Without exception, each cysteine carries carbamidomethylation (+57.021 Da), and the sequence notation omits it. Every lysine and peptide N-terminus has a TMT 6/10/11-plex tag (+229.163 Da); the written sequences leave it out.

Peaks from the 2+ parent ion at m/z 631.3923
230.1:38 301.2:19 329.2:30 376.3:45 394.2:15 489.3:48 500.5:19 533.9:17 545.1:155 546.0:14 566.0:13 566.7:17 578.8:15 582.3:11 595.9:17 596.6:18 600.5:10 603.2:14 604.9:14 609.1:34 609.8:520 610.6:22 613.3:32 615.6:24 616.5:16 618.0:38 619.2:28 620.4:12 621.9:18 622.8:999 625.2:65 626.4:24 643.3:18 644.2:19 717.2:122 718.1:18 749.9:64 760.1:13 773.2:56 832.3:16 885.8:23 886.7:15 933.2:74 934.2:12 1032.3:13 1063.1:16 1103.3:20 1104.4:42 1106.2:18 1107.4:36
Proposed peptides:
#1 VTDVELK (99%)
Modified residues: only the fixed ones
Elemental formula: C51[13C]8H102N10[15N]2O17
Calculated monoisotopic mass: 1260.7695 Da
Share of listed intensity explained: 21%
Bond coverage: 5 of 6
Observed mass: 1260.770 Da
Residues whose order the peaks leave open: T2-D3
Peaks accounted for:
| m/z | ion |
|---|---|
| 545.1 | b3 |
| 717.2 | y4 |
| 933.2 | y6 |
| 773.2 | b5 |
| 489.3 | y2 |
| 376.3 | y1 |
| 618.0 | y3 |
| 329.2 | b1 |
| 718.1 | y4 isotope |
| 546.0 | b3 isotope |
| 934.2 | y6 isotope |

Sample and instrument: Sample from Mus musculus. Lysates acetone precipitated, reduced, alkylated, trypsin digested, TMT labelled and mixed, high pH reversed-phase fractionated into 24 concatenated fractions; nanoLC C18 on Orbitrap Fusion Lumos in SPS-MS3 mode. The proteins underwent trypsin digestion. MS2 fragmentation method: CID. Low-resolution MS/MS; allow 0.5 m/z on fragment masses.